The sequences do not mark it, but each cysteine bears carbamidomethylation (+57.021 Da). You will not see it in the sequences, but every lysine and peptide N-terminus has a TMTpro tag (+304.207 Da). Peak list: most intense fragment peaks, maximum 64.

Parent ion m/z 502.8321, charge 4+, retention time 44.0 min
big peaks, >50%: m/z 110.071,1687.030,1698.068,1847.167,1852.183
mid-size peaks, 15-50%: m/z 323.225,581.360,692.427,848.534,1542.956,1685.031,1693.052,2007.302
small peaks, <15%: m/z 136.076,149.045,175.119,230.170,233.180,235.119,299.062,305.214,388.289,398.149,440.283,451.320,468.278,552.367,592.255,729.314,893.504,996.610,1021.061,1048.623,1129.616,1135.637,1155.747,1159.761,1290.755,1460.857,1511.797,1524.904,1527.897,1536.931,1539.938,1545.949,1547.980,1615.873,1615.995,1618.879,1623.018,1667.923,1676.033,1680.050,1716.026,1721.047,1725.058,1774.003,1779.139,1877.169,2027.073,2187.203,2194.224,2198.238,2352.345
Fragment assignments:
- 451.320: y1
- 692.427: y4
- 305.214: whole tag
Interpretation: FKKPGSK
Est. probability: 90%
PTMs: only the fixed ones
Calculated monoisotopic mass: 2007.2987 Da
Error: +0.3 ppm
Precursor neutral mass: 2007.299 Da
Order taken from the database: F1-K3, P4-S6

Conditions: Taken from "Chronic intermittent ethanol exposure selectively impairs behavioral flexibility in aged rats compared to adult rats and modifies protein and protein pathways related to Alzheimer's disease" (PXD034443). Sample source (organism): Rattus norvegicus. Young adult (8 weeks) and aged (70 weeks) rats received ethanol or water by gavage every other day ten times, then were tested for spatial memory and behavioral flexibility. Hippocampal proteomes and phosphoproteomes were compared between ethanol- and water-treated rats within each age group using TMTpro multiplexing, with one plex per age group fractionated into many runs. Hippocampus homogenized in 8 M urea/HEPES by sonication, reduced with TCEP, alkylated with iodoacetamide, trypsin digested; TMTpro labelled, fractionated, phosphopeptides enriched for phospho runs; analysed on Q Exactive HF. Sample conditions: material: hippocampus; time: young adult (8 weeks old at start); tmt mix: ethanol gavage and water gavage rats; fraction: 9. Digest: trypsin. Spectra were acquired on Q Exactive HF.